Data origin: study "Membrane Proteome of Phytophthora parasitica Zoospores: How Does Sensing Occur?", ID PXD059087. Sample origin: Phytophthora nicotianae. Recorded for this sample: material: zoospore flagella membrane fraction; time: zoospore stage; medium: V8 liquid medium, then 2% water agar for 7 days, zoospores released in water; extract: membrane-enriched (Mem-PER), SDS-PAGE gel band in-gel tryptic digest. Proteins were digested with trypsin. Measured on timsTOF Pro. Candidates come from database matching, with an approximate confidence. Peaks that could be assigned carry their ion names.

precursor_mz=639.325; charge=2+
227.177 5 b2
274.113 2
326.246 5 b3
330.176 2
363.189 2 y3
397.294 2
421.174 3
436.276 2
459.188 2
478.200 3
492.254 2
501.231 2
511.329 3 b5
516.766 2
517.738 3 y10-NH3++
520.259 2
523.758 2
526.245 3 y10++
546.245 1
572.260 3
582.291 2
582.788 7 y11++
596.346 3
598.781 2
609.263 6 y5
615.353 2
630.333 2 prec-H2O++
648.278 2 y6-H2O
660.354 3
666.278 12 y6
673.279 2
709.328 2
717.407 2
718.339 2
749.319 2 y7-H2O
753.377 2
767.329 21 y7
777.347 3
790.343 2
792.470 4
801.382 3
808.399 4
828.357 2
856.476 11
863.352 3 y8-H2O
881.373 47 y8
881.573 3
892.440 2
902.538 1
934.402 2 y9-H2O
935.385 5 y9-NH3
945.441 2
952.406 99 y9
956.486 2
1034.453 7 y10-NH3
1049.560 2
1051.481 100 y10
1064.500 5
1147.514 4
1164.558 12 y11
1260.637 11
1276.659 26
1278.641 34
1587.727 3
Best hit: ILVANTGMDTDK (firm, 99%)
Mods: none | Theoretical neutral mass: 1276.6333 Da | Bonds covered: 8 of 11 | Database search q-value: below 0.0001 | Precursor neutral mass: 1276.635 Da | Stretches of unproven order: M8-D9, T10-K12